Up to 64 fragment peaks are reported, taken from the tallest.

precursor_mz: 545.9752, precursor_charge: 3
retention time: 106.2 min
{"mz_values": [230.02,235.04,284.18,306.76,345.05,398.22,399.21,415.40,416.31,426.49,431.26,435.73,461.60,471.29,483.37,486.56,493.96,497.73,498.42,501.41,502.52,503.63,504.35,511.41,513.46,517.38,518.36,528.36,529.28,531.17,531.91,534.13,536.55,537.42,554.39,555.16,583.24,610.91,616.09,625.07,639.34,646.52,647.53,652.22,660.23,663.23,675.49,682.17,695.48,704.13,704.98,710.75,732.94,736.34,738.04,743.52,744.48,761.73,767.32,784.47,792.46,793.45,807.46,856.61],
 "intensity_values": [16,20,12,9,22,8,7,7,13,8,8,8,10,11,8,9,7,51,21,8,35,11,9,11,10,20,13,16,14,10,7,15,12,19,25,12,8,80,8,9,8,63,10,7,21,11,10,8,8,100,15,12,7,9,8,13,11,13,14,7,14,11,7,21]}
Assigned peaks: y7 = 784.47 | y9++ +PI = 497.73 | y10++ +L = 554.39 | y11++ +L = 610.91 | y12++ +A = 646.52 | y13++ +D = 704.13 | y14++ +D = 761.73 | b2 +[+57.0215]-GD = 230.02 | b3 +D = 345.05 | b4-H2O = 398.22
Candidate: [+57.0215]-GDDALLPIGDLRPVK, probability 65% or GD[+57.0215]DALLPIGDLRPVK, probability 20% or something else, probability 15%
These differ only in where the modification sits.

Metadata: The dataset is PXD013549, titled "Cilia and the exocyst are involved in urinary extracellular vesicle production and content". Source organism: Canis lupus familiaris. Conditions of this sample: strain: MDCK; material: extracellular vesicles from conditioned medium; medium: MEM with 5% exosome-depleted FBS; extract: ultracentrifugation pellet, tryptic digest. The protease here was trypsin. Instrument | LTQ Orbitrap Elite. Fragment m/z values are accurate only to about 0.5.